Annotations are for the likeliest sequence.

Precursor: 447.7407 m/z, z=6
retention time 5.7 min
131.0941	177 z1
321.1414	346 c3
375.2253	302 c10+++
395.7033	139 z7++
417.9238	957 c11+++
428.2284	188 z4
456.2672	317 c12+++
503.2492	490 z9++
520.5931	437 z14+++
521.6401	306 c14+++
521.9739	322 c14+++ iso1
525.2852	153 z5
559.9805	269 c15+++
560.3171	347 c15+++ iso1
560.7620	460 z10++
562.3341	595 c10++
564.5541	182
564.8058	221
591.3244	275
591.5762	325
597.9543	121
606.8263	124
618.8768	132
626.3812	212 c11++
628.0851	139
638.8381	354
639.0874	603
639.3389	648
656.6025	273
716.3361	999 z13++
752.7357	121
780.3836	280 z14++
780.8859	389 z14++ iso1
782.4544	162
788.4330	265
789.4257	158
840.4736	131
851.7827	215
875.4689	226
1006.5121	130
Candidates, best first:
1. ESSRPVKPPKKDVPDSQQHPAPEK | high
Formula: C116H189N35O38 | Mass error: +2.7 ppm | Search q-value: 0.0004 | Order taken from the database: E1-S3, R4-K10, V13-P14, S16-Q17, Q18-H19, A21-E23

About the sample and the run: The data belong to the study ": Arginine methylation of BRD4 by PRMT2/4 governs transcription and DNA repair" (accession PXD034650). Organism of origin: Homo sapiens. Sample conditions: strain: HEK293T; material: Myc-BRD4 immunoprecipitate gel band; genotype: overexpression of Myc-BRD4. enzyme=trypsin. Setup: Orbitrap Fusion Lumos, ETD.